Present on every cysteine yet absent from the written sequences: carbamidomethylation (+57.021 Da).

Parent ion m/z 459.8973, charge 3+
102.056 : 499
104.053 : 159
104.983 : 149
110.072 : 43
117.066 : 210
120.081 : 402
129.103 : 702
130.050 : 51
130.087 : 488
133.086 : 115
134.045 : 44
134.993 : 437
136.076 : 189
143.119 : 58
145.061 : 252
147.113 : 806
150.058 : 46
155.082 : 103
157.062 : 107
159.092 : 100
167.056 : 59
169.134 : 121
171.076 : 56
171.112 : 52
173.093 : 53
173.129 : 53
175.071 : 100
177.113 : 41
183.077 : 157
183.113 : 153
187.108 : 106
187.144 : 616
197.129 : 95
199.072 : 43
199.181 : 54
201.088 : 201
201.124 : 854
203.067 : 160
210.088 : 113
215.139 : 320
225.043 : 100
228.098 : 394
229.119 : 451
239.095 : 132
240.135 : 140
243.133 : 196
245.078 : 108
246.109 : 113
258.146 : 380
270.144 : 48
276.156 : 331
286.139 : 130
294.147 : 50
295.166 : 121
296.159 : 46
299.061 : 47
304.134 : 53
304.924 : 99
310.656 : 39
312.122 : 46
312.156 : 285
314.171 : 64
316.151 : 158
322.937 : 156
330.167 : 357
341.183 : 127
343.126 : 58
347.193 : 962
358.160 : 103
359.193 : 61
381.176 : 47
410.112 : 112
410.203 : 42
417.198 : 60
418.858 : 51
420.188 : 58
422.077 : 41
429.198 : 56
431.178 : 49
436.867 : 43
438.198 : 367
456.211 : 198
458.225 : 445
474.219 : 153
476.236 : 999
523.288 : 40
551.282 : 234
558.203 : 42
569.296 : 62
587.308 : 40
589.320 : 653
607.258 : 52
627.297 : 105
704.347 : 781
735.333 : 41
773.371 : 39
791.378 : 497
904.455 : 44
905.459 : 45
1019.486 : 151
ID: GSTLDLSDLEAEK
Confidence in the match: 99%
Mods: none
Formula: C57H96N14O25
Calculated monoisotopic mass: 1376.6671 Da
Mass error: +2.1 ppm
Intensity explained: 72%
Bonds covered: 11 of 12
Protein match: Stearoyl-CoA desaturase (SCD, O00767)
Organism: Homo sapiens
Residues whose order the peaks leave open: G1-S2
Fragment ions: Imm-E at 102.06 | a2+ at 117.07 | y1-H2O+ at 129.10 | y1-NH3+ at 130.09 | b2+ at 145.06 | y1+ at 147.11 | int(EA-CO) at 173.09 | int(LS-CO) at 173.13 | int(SD-CO) at 175.07 | int(EA-H2O) at 183.08 | int(LS-H2O) at 183.11 | int(TL-CO) at 187.14 | int(TL-H2O) at 197.13 | int(EA) at 201.09 | int(LS) at 201.12 | int(SD) at 203.07 | int(TL) at 215.14 | b3-H2O+ at 228.10 | int(LD) at 229.12 | int(LE) at 243.13 | b3+ at 246.11 | y2-H2O+ at 258.15 | y2+ at 276.16 | y5++ at 295.17 | int(LEA-H2O) at 296.16 | int(LEA) at 314.17 | int(DLS) at 316.15 | y3-NH3+ at 330.17 | b4-H2O+ at 341.18 | y3+ at 347.19 | int(DLE) at 358.16 | b4+ at 359.19 | int(STLD) at 417.20 | int(DLEA) at 429.20 | int(DLSD) at 431.18 | b5-H2O+ at 456.21 | y4-H2O+ at 458.23 | b5+ at 474.22 | y4+ at 476.24 | b6-H2O+ at 569.30 | b6+ at 587.31 | y5+ at 589.32 | y6+ at 704.35 | y7-H2O+ at 773.37 | y7+ at 791.38 | y8+ at 904.46 | y8+ isotope at 905.46 | y9+ at 1019.49

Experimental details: Sample: Homo sapiens. The sample was digested using trypsin. Fragmentation | HCD.